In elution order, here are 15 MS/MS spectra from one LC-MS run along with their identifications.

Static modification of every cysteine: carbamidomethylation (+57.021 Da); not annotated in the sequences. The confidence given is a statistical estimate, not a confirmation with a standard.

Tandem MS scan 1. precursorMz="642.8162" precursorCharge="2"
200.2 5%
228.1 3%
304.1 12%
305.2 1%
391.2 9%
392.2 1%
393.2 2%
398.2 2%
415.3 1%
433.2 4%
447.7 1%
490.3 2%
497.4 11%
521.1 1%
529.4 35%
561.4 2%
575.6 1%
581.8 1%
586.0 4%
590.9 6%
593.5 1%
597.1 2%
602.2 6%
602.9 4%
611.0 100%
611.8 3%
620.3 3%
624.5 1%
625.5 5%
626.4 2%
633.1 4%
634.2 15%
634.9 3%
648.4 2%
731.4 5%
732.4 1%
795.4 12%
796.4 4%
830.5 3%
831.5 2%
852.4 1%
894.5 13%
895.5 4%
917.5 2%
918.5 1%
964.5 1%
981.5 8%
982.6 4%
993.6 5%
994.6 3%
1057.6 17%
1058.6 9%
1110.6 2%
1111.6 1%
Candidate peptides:
* NIYVM[Oxidation]SKEER | very high, 99%
Mass error: -0.1 ppm; Cleavages seen: 7 of 9; From protein: Glutamine synthetase (glnA, P12425); Precursor neutral mass: 1283.618 Da; Order not fixed by the main ion series: S6-K7, E9-R10
Fragment assignments: a2 200.2, b2 228.1, y2 304.1, b3 391.2, b3 13C 392.2, y3 433.2, y8++ 529.4, y9++ 586.0, b5-NH3 620.3, y5 648.4, y6 795.4, y6 13C 796.4, b7 852.4, y7 894.5, y7 13C 895.5, b8 981.5, b8 13C 982.6, y8 1057.6, y8 13C 1058.6

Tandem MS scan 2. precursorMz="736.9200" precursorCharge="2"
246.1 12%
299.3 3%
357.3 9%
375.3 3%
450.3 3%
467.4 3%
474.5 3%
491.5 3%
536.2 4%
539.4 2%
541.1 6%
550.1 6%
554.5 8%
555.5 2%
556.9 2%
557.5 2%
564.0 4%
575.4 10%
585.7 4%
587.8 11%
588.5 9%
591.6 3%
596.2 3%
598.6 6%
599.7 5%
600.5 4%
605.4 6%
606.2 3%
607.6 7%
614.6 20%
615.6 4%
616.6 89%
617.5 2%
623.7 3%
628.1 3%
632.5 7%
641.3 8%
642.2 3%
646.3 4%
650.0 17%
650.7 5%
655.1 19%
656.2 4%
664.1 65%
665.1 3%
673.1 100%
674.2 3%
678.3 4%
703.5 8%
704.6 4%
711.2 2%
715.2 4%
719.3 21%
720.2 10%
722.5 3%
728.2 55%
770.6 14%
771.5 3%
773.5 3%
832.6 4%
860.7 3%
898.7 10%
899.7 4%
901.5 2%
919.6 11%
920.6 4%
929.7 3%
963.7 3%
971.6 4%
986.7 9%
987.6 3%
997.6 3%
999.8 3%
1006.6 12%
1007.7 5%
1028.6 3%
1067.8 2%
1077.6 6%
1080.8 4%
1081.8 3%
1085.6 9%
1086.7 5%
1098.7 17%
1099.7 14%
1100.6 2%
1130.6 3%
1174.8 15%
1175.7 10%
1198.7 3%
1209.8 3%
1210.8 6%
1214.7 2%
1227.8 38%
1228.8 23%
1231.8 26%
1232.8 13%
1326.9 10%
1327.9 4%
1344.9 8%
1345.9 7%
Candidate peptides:
* KLGPASSEKTVEVK | very high, 99%
Mass error: +0.6 ppm; Cleavages seen: 13 of 13; From protein: Uncharacterized lipoprotein YcdA (ycdA, O34538); Precursor neutral mass: 1471.825 Da; Order not fixed by the main ion series: none
Fragment assignments: y2 246.1, b3 299.3, y3-H2O 357.3, y3 375.3, b5-NH3 450.3, b5 467.4, y4 474.5, y10++ 539.4, b6 554.5, b6 13C 555.5, y5 575.4, y11++ 587.8, b12++ 614.6, y12++ 616.6, b13++ or y13-H2O++ 664.1, y13++ 673.1, y6 703.5, y6 13C 704.6, precursor-H2O++ 728.2, b8 770.6, b8 13C 771.5, y7 832.6, b9 898.7, b9 13C 899.7, y8-H2O 901.5, y8 919.6, y8 13C 920.6, a10 971.6, b10 999.8, y9 1006.6, y9 13C 1007.7, b11 1098.7, b11 13C 1099.7, y11 1174.8, y11 13C 1175.7, b12-H2O 1209.8, b12-NH3 1210.8, y12-NH3 1214.7, b12 1227.8, b12 13C 1228.8, y12 1231.8, y12 13C 1232.8, b13 1326.9, b13 13C 1327.9, y13 1344.9, y13 13C 1345.9

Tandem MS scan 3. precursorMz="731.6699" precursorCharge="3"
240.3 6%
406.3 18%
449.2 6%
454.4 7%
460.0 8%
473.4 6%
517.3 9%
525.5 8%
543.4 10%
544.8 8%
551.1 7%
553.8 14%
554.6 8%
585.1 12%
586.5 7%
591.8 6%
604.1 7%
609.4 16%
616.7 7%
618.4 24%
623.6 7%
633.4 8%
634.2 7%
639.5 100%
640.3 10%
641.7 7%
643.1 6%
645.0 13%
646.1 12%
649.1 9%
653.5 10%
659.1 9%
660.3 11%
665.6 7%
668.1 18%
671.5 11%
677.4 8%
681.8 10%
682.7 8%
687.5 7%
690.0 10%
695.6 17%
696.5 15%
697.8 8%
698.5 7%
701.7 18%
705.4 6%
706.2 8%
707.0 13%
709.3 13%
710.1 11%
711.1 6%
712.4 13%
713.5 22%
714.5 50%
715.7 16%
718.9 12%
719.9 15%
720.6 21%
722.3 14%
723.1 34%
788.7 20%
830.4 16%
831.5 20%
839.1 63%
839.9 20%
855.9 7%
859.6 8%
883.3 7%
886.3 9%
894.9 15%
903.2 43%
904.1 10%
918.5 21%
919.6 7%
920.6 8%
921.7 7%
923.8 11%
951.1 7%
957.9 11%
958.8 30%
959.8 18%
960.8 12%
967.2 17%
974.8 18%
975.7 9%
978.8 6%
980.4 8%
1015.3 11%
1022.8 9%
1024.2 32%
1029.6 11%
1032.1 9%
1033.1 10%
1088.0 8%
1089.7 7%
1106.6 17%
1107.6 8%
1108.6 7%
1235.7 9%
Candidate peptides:
* MEQKTLQVEGMSCQHCVK | very high, 99%
Mass error: +1.5 ppm; Cleavages seen: 14 of 17; From protein: Copper chaperone CopZ (copZ, O32221); Precursor neutral mass: 2191.988 Da; Order not fixed by the main ion series: M1-E2, L6-Q7, G10-M11
Fragment assignments: y3 406.3, y7++ 460.0, b4 517.3, y4 543.4, b5 or y10++ 618.4, y11++ 668.1, y5 671.5, b6-H2O 713.5, b6-NH3 714.5, b6-NH3 13C 715.7, y12-H2O++ 723.1, y13++ 788.7, y6 831.5, y14++ 839.1, b7 859.6, y15++ 903.2, y7 918.5, y7 13C 919.6, b8 or y16-NH3++ 958.8, y16++ 967.2, b16++ 974.8, b17++ 1024.2, y9 1106.6, y9 13C 1107.6, y10 1235.7

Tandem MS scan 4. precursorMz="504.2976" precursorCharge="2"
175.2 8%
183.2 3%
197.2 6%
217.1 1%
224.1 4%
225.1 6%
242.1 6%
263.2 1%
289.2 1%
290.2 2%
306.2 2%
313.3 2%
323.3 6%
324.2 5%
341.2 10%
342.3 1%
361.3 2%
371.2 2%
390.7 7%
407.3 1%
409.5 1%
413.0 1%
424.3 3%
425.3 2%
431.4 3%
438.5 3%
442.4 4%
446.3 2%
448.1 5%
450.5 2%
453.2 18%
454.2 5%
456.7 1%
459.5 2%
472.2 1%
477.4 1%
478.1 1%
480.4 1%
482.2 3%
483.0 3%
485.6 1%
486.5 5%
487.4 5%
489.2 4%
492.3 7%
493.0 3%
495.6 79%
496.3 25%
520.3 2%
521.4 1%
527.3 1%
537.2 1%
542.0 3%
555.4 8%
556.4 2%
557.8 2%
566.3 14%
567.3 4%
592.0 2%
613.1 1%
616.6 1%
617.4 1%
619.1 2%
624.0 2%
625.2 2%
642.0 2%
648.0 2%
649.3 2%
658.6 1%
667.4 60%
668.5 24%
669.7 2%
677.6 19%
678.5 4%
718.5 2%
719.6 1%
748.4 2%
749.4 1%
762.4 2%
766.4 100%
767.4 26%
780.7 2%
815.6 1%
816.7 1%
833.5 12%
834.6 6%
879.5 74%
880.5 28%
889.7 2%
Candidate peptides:
* KLVTLYDR | very high, 99%
Mass error: -0.5 ppm; Cleavages seen: 7 of 7; From protein: Uncharacterized protein YkzF (ykzF, O31697); Precursor neutral mass: 1006.581 Da; Order not fixed by the main ion series: none
Fragment assignments: y1 175.2, b2-H2O 224.1, b2-NH3 225.1, b2 242.1, y2 290.2, b3-H2O 323.3, b3 341.2, b4-H2O 424.3, b4 442.4, y3 453.2, y3 13C 454.2, precursor-H2O++ 495.6, b5 555.4, b5 13C 556.4, y4 566.3, y4 13C 567.3, y5-H2O 649.3, y5 667.4, y5 13C 668.5, y6-H2O 748.4, y6 766.4, y6 13C 767.4, b7 833.5, b7 13C 834.6, y7 879.5, y7 13C 880.5

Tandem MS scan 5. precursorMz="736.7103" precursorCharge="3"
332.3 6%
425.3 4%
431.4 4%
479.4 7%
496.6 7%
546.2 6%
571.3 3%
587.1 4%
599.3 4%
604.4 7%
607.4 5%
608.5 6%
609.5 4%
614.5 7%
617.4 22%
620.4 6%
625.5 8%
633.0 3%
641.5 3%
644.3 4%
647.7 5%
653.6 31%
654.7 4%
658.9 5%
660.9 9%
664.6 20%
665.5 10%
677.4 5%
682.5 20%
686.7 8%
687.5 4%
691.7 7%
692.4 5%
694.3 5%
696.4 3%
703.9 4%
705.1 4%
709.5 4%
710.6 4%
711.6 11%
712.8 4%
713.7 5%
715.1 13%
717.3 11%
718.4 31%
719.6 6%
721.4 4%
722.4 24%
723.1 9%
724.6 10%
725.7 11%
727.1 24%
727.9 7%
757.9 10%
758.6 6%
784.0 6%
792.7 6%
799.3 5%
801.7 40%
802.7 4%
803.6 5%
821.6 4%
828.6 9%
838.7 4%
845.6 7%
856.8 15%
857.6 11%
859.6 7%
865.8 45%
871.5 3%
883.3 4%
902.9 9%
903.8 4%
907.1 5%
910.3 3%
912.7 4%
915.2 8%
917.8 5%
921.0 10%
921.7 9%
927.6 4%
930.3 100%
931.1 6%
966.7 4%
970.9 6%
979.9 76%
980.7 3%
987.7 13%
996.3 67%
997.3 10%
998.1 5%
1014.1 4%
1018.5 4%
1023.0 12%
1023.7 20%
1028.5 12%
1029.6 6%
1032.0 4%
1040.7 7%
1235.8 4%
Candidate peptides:
* YSVEQSAAAEKAKQLAEADAK | very high, 99%
Mass error: +0.9 ppm; Cleavages seen: 11 of 20; From protein: Flotillin-like protein FloT (floT, O32076); Precursor neutral mass: 2207.109 Da; Order not fixed by the main ion series: Y1-S2, A9-Q14, A16-E17, A18-D19, A20-K21
Fragment assignments: y6 604.4, b5 607.4, y19+++ 653.6, b19+++ 664.6, b13++ or y20+++ 682.5, y13++ 686.7, b6 694.3, y7 717.3, y14++ 722.4, y15++ 757.9, y16++ 801.7, y17++ 865.8, b17++ 902.9, y18-H2O++ 921.0, y18++ 930.3, y19++ 979.9, b19++ 996.3

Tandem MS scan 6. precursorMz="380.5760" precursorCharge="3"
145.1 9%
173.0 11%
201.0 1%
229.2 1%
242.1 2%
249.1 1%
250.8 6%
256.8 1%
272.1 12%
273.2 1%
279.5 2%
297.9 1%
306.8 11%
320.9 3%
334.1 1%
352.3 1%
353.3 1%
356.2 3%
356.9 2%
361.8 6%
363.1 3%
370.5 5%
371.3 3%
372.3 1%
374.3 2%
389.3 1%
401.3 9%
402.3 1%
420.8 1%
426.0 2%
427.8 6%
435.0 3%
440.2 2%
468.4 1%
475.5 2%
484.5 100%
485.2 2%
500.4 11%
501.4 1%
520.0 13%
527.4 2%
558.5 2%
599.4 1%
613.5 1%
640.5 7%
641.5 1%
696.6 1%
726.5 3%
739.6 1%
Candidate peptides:
* TAIKLIVEPR | very high, 99%
Mass error: -1.1 ppm; Cleavages seen: 7 of 9; From protein: Stage V sporulation protein S (spoVS, P45693); Precursor neutral mass: 1138.706 Da; Order not fixed by the main ion series: P9-R10
Fragment assignments: a2 145.1, b2 173.0, y4++ 250.8, y2 272.1, b6++ 320.9, b7++ 370.5, y3 401.3, y3 13C 402.3, y7++ 427.8, b8++ 435.0, y8++ 484.5, y4 500.4, y4 13C 501.4, y9++ 520.0, b6 640.5, b6 13C 641.5, y6 726.5

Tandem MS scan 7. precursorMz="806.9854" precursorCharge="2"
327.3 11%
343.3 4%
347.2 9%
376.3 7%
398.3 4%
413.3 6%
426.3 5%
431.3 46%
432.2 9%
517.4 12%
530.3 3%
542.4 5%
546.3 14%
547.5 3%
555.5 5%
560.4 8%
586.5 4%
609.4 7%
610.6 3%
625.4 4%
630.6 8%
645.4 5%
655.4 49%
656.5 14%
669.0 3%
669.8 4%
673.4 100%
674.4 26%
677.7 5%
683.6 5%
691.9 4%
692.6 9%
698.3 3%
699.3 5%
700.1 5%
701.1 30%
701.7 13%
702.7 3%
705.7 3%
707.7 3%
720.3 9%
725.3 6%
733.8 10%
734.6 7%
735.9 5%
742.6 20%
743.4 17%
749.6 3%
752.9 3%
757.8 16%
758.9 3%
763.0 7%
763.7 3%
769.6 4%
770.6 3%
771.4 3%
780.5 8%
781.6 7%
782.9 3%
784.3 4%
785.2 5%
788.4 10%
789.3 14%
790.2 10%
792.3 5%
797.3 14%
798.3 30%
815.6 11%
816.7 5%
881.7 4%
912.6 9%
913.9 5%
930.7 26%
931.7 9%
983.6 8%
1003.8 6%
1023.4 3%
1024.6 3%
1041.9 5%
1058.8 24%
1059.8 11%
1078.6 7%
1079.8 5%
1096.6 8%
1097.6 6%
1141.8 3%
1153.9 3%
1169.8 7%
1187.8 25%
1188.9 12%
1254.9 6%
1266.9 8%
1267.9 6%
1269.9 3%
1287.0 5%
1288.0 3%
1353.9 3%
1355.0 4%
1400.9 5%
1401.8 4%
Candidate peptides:
* VINVEKDGKIGLSIK | very high, 99%
Mass error: +0.2 ppm; Cleavages seen: 12 of 14; From protein: Uncharacterized protein YabR (yabR, P37560); Precursor neutral mass: 1611.956 Da; Order not fixed by the main ion series: G8-K9, I14-K15
Fragment assignments: b3 327.3, y3 347.2, a4 398.3, b4 426.3, y5 517.4, b5 555.5, y6 630.6, b6 683.6, y13++ 701.1, y14++ 757.8, b7-H2O 780.5, precursor-H2O++ 798.3, y8 815.6, y8 13C 816.7, y9-H2O 912.6, y9 930.7, y9 13C 931.7, b9 983.6, y10 1058.8, y10 13C 1059.8, b10-H2O 1078.6, b11 1153.9, y11-H2O 1169.8, y11 1187.8, y11 13C 1188.9, b12 1266.9, b12 13C 1267.9, y12-NH3 1269.9, b13 1353.9, y13 1400.9, y13 13C 1401.8

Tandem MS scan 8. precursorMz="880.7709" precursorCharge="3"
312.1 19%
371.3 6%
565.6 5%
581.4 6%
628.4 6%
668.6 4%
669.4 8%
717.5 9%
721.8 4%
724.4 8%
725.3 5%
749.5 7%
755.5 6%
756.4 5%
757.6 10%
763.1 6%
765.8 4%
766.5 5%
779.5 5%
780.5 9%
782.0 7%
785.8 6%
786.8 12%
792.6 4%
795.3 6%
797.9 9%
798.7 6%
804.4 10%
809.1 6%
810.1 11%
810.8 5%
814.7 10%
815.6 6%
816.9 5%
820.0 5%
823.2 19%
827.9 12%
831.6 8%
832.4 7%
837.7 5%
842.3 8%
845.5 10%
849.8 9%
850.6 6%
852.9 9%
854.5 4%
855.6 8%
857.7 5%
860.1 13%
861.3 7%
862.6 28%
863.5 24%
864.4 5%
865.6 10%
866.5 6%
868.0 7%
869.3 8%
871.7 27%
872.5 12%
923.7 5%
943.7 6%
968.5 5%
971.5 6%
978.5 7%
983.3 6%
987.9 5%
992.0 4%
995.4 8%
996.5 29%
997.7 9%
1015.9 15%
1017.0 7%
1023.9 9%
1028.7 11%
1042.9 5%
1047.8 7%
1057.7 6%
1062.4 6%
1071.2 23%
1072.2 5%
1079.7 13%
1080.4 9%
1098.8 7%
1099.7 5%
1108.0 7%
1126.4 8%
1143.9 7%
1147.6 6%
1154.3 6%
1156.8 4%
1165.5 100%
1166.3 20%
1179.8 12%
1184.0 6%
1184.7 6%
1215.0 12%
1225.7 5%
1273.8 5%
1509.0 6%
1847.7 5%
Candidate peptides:
* IVAAKQGQFLGCSFHPELTEDHR | very high, 99%
Mass error: -0.2 ppm; Cleavages seen: 10 of 22; From protein: Pyridoxal 5'-phosphate synthase subunit PdxT (pdxT, P37528); Precursor neutral mass: 2639.291 Da; Order not fixed by the main ion series: I1-V2, A4-K5, Q8-F9, L10-C12, S13-H15, E17-D21, H22-R23
Fragment assignments: y2 312.1, b7 668.6, b8-NH3 779.5, y20+++ 786.8, y21+++ 810.1, b15++ 823.2, y14++ 849.8, b16-H2O++ 862.6, b16++ 871.7, y8 996.5, y8 13C 997.7, y17++ 1015.9, a10 1028.7, y18++ 1079.7, b21++ 1165.5, y21++ 1215.0, b12 1273.8

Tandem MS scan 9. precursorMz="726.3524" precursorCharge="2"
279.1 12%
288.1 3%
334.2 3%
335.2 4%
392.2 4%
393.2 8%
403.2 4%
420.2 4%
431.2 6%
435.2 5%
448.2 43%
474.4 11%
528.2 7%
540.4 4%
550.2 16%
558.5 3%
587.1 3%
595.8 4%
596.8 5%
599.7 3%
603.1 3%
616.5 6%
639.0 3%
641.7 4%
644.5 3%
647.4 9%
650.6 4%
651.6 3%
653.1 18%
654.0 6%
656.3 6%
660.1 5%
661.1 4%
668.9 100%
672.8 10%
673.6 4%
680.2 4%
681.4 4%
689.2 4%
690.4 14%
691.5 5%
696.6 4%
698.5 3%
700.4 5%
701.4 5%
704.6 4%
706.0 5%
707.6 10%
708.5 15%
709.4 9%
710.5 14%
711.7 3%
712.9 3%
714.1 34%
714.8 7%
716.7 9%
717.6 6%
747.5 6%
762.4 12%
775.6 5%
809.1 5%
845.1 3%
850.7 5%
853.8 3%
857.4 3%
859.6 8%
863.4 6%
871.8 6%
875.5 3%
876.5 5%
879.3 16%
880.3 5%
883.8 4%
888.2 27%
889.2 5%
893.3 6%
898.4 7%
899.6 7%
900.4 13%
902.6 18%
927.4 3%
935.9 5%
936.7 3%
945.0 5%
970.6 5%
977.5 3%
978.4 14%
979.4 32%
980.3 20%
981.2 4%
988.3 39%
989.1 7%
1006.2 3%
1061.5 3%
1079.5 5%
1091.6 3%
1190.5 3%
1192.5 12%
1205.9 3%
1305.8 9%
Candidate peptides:
* DYRDPDTDTLLK | very high, 99%
Mass error: -2.6 ppm; Cleavages seen: 11 of 11; From protein: HTH-type transcriptional regulator ImmR (immR, P96631); Precursor neutral mass: 1450.690 Da; Order not fixed by the main ion series: none
Fragment assignments: b2 279.1, b3 435.2, y4 474.4, b4 550.2, b5 647.4, y11++ 668.9, y6 690.4, y6 13C 691.5, b6 762.4, b7 863.4, y8 902.6, b8 978.4, b9 1079.5, b10 1192.5, b11 1305.8

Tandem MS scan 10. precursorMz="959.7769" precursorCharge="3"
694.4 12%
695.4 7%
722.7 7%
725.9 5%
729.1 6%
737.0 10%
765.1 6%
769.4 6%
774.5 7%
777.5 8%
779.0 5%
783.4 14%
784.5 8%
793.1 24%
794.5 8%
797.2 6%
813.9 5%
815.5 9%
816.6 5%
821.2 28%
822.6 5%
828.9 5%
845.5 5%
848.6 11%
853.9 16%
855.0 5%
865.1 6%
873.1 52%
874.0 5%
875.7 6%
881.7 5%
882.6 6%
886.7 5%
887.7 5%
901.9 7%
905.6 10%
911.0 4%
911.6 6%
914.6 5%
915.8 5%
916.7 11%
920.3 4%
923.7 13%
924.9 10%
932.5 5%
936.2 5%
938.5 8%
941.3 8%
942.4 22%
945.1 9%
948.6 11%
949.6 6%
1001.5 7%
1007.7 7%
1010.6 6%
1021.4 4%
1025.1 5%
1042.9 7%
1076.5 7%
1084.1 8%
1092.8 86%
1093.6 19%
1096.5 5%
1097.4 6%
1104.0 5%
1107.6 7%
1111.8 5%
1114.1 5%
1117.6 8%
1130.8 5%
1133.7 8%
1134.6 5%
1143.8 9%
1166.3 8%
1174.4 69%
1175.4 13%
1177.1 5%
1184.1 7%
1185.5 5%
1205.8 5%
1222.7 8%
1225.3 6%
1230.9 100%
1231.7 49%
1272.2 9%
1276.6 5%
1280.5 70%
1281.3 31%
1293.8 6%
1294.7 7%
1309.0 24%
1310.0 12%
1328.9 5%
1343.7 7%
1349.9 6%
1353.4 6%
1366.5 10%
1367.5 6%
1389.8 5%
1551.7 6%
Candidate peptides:
* KIEHTNSLSTACELCGDPAVYIVGNE | very high, 99%
Mass error: -8.1 ppm; Cleavages seen: 10 of 25; From protein: Uncharacterized protein YyzF (yyzF, C0H3T9); Precursor neutral mass: 2876.309 Da; Order not fixed by the main ion series: K1-L8, T10-L14, D17-V20, N25-E26
Fragment assignments: y6 694.4, y6 13C 695.4, b21+++ 783.4, b14++ 793.1, b23+++ 853.9, b15++ 873.1, b8-H2O 905.6, b8 923.7, b9 1010.6, y10 1076.5, b20++ 1092.8, y11 1133.7, y11 13C 1134.6, b21++ 1174.4, b22++ 1230.9, b23++ 1280.5, b24++ 1309.0

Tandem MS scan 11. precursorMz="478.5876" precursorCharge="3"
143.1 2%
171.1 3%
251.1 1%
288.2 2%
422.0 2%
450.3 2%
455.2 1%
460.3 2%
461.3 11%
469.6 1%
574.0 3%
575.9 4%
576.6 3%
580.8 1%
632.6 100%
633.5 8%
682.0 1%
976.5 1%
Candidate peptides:
* AVIDDFEKLDIR | high, 90%
Mass error: -10.6 ppm; Cleavages seen: 3 of 11; From protein: Probable chaperone CsaA (csaA, P37584); Precursor neutral mass: 1432.741 Da; Order not fixed by the main ion series: A1-V2, D4-D10, I11-R12
Fragment assignments: b2 171.1, y2 288.2, y10+++ 422.0, b10++ 574.0, y9++ 575.9, y10++ 632.6

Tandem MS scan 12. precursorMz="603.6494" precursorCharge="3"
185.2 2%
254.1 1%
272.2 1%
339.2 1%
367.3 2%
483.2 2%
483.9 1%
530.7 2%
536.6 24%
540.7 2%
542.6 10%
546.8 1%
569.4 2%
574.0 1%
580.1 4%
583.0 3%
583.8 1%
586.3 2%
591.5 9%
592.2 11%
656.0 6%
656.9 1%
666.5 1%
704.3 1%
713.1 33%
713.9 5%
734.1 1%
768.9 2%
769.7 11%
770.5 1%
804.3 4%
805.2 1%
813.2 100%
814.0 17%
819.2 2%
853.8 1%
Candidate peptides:
* ALSLNETDGFMKLITR | high, 90%
Mass error: -13.2 ppm; Cleavages seen: 7 of 15; From protein: Dihydrolipoyl dehydrogenase (pdhD, P21880); Precursor neutral mass: 1807.926 Da; Order not fixed by the main ion series: T7-D8, G9-R16
Fragment assignments: b4-H2O 367.3, y8++ 483.2, y14-H2O+++ 536.6, y14+++ 542.6, y15+++ 580.1, y10++ 591.5, y11++ 656.0, y12++ 713.1, y13++ 769.7, y14++ 813.2

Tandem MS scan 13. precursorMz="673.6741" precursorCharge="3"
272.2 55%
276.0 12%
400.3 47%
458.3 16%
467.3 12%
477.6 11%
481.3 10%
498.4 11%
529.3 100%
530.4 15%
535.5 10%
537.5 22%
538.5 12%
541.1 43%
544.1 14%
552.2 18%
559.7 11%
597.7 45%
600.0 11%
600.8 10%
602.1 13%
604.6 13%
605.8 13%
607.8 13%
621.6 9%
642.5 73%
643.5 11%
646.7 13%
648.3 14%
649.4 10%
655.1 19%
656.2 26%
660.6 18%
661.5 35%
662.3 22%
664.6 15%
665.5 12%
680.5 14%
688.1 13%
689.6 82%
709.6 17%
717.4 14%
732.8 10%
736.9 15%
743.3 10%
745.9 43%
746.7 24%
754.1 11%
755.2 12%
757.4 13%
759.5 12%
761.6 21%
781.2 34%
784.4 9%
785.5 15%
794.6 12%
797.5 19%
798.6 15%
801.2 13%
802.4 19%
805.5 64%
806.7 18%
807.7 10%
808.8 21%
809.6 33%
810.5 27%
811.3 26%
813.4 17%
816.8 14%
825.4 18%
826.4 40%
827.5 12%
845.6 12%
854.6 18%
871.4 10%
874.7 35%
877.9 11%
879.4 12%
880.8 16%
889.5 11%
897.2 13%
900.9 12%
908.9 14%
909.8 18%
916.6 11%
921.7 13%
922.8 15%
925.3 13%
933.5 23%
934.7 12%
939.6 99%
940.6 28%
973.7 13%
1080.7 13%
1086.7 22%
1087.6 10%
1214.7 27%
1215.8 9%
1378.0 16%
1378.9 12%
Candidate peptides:
* GIAQQGGDVIFQYLEQPR | very high, 99%
Mass error: -10.7 ppm; Cleavages seen: 11 of 17; From protein: Uncharacterized protein YkzS (ykzS, C0H405); Precursor neutral mass: 2018.000 Da; Order not fixed by the main ion series: G1-I2, G6-V9, P17-R18
Fragment assignments: y2 272.2, y3 400.3, b5-NH3 481.3, b5 498.4, y4 529.3, y4 13C 530.4, y8++ 541.1, b11++ 544.1, y9++ 597.7, b12++ 607.8, y5 642.5, y5 13C 643.5, b13++ 689.6, b14++ 745.9, y13++ 761.6, y6 805.5, y6 13C 806.7, b9 826.4, b9 13C 827.5, b16++ 874.7, y15++ 889.5, y16++ 925.3, y7 933.5, y7 13C 934.7, b10 939.6, b10 13C 940.6, y8 1080.7, b11 1086.7, b11 13C 1087.6, b12 1214.7, b12 13C 1215.8

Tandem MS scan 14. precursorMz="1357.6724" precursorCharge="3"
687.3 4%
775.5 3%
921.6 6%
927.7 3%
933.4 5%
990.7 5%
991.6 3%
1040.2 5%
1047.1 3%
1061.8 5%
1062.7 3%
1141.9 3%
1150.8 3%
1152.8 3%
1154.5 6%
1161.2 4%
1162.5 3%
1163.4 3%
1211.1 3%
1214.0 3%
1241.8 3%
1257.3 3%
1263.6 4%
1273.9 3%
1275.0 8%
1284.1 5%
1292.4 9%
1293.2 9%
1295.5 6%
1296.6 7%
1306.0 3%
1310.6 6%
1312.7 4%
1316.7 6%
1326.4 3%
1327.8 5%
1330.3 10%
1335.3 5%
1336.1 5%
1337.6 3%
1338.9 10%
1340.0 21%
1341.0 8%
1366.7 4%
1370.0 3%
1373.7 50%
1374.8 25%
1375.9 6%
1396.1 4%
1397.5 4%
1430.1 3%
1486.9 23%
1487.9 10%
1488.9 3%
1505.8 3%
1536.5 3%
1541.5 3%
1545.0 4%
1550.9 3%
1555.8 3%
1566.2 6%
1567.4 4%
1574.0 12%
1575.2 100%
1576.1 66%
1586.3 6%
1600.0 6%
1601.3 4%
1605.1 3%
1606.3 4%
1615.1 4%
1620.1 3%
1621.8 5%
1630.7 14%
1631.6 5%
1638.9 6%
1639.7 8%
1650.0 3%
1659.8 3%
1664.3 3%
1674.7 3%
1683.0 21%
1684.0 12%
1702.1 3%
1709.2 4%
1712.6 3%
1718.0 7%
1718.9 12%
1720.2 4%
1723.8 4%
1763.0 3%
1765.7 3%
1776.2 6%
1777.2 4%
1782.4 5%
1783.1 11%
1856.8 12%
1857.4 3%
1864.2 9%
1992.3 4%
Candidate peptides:
* M[Oxidation]NIFDASQPNFLEQLDLSKYTLLPNTAGASTAEEAVR | very high, 99%
Mass error: +0.3 ppm; Cleavages seen: 10 of 36; From protein: Thiazole synthase (thiG, A0AAX3RIF2); Precursor neutral mass: 4069.995 Da; Order not fixed by the main ion series: M1-D5, A6-Q8, P9-L17, K19-T21, P24-N25, T26-A27, G28-S30, T31-R37
Fragment assignments: y7 775.5, y10 990.7, y10 13C 991.6, y20++ 1040.2, y12 1162.5, b11-H2O 1263.6, y25-H2O++ 1330.3, y14 1373.7, y14 13C 1374.8, y15 1486.9, y15 13C 1487.9, b27++ 1541.5, y29++ 1575.2, y16 1600.0, y32++ 1718.0, b34++ or y18 1864.2, y19 1992.3

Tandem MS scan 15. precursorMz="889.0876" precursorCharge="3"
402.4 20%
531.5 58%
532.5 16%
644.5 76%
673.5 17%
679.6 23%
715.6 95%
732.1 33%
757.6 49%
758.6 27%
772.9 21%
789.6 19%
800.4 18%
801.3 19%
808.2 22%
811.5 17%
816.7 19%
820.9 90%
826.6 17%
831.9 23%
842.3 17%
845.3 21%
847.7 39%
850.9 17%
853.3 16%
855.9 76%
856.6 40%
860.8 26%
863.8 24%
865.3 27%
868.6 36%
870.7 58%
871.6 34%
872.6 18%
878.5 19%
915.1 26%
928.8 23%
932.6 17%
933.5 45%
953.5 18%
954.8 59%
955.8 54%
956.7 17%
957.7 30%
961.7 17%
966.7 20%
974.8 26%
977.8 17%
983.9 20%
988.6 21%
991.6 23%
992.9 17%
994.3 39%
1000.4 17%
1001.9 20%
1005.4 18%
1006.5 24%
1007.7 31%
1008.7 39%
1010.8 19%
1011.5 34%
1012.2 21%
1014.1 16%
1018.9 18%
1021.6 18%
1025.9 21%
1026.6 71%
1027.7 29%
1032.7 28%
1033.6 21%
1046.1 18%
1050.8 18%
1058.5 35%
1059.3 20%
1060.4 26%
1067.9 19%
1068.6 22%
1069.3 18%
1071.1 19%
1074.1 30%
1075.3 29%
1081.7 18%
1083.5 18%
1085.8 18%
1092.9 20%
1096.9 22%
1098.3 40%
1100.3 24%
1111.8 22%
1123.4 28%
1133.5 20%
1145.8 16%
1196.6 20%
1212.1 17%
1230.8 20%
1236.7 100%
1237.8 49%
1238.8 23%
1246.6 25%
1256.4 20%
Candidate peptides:
* TGEYVEFEAPLPEDMAELIENLR | very high, 99%
Mass error: -8.2 ppm; Cleavages seen: 13 of 22; From protein: Uncharacterized RNA pseudouridine synthase YlyB (ylyB, Q45480); Precursor neutral mass: 2664.241 Da; Order not fixed by the main ion series: T1-V5, P10-L11, P12-E13, A16-E17, N21-R23
Fragment assignments: y3 402.4, y4 531.5, y4 13C 532.5, y5 644.5, y12++ 715.6, b13++ 732.1, y6 757.6, y6 13C 758.6, b14++ 789.6, y14++ 820.9, b7 826.6, y15++ 855.9, y8 957.7, y17++ 994.3, b18++ 1011.5, b9 1026.6, b9 13C 1027.7, y18++ 1058.5, b11 1236.7, b11 13C 1237.8

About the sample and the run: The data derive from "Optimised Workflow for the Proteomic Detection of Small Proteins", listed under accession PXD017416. The material is from Bacillus subtilis subsp. subtilis str. 168. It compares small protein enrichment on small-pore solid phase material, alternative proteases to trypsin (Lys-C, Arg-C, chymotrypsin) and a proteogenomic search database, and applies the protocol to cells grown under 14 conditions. Recorded for this sample: strain: 168 trp+; material: cells (intracellular proteins); extract: Arg-C digest; method: LTQ Orbitrap Elite, CID. enzyme=trypsin. Dissociation method: CID. The fragment scans are low resolution (about ±0.5 m/z).